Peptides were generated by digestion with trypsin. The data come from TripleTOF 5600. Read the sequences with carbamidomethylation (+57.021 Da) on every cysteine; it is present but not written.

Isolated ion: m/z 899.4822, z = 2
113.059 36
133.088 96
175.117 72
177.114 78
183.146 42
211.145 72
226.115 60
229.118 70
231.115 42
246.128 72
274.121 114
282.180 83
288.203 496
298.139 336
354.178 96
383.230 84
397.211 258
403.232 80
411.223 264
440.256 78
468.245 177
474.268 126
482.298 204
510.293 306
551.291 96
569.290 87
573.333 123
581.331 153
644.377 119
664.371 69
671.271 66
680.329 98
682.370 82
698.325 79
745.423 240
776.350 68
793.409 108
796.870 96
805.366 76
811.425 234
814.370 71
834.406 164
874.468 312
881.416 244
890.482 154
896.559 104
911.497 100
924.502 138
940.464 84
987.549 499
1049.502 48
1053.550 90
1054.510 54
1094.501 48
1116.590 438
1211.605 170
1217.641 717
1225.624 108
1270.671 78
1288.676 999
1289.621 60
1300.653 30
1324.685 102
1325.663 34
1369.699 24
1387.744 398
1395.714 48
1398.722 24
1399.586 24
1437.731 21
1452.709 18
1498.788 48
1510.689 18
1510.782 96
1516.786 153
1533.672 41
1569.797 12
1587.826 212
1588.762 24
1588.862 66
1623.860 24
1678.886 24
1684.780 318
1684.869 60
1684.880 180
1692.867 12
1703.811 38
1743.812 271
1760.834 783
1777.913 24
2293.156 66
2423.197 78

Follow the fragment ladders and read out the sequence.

With m/z 899.4822 and charge 2+, the precursor has a neutral mass of 1796.950 Da.

y ladder, starting at 19.018 for water plus a proton, read from the C-terminus:
y1 175.117: +156.099 = R
y2 288.203: +113.086 = L/I
y3 403.232: +115.029 = D
y4 474.268: +71.036 = A
y5 573.333: +99.065 = V
y6 644.377: +71.044 = A
y7 745.423: +101.046 = T
y8 874.468: +129.045 = E
y9 987.549: +113.081 = L/I
y10 1116.590: +129.041 = E
y11 1217.641: +101.051 = T
y12 1288.676: +71.035 = A
y13 1387.744: +99.068 = V
y14 1516.786: +129.042 = E
y15 1587.826: +71.040 = A
y16 1684.880: +97.054 = P
Taking the last y ion from MH+ leaves 113.08 = L/I

b series, N-terminal residue first, counted from a proton (1.007):
b2 211.145: +210.138 = perhaps L/I + P (order unknown)
b3 282.180: +71.035 = A
b4 411.223: +129.043 = E
b5 510.293: +99.070 = V
b6 581.331: +71.038 = A
b7 682.370: +101.039 = T
b8 811.425: +129.055 = E
b9 924.502: +113.077 = L/I
b10 1053.550: +129.048 = E
b12 1225.624: +172.074 = perhaps A + T (order unknown)
b13 1324.685: +99.061 = V
b14 1395.714: +71.029 = A
Subtracting water and the last b ion from MH+: 384.23 = a gap that this step does not resolve

The peptide comes out as IPAEVATEIETAVADLR, calculated mass 1796.952 Da. Note that the steps do not separate L from I.

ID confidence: 99%
Identified fragments: y12 (1288.68); y11 (1217.64); y9 (987.55); y2 (288.20); y10 (1116.59); y13 (1387.74); int PAE (298.14); y8 (874.47); b5 (510.29); b4 (411.22); int PAEV (397.21); y7 (745.42); b8 (811.43); y15 (1587.83); a5 (482.30); y16 (1684.88); int PAEVA (468.25); p-H2O²⁺ (890.48); y14 (1516.79); b6 (581.33); b9 (924.50); y4 (474.27); y5 (573.33); y6 (644.38); b8-H2O (793.41); b12 (1225.62); b13 (1324.69); b15 (1510.78); b10 (1053.55); int PAEVAT (569.29); a4 (383.23); b3 (282.18); b7 (682.37); y3 (403.23); y12-H2O (1270.67); y1 (175.12); b2 (211.15); int EV (229.12); b7-H2O (664.37); b14 (1395.71); y14-H2O (1498.79); a2 (183.15); b16 (1623.86); y15-H2O (1569.80)